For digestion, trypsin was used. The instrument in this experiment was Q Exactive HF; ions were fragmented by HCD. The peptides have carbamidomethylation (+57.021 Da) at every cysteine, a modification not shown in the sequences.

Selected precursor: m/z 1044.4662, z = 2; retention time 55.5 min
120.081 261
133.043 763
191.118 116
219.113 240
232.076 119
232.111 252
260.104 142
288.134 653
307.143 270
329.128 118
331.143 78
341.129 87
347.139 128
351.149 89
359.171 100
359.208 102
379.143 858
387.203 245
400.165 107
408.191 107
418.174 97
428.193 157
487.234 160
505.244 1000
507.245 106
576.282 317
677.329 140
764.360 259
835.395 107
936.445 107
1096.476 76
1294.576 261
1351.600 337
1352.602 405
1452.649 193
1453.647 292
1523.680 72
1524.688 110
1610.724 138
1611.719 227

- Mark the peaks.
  {"307.143": "y2", "408.191": "y3", "505.244": "y4", "576.282": "y5", "677.329": "y6", "764.360": "y7", "835.395": "y8", "936.445": "y9", "1096.476": "y10", "1294.576": "y12", "1351.600": "y13", "1452.649": "y14", "1523.680": "y15", "1610.724": "y16", "219.113": "b2", "379.143": "b3", "487.234": "y4-H2O", "191.118": "a2", "351.149": "a3", "232.076": "internal AC", "232.111": "internal CV-CO", "260.104": "internal CV", "329.128": "internal CVS-H2O", "331.143": "internal ACV", "347.139": "internal CVS", "418.174": "internal ACVS", "120.081": "immonium F", "133.043": "immonium C(cam)", "1352.602": "y13 isotope", "1453.647": "y14 isotope", "1524.688": "y15 isotope", "1611.719": "y16 isotope"}

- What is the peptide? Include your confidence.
  FACVSATGPTCTASTAPTCK
Certainty: 0.99

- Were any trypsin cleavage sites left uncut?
  No missed cleavages.

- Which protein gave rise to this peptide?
  Uncharacterized protein (CHLRE_09g392867v5, A0A2K3DCH9), residues 2090 to 2109.

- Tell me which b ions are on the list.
  b2 and b3.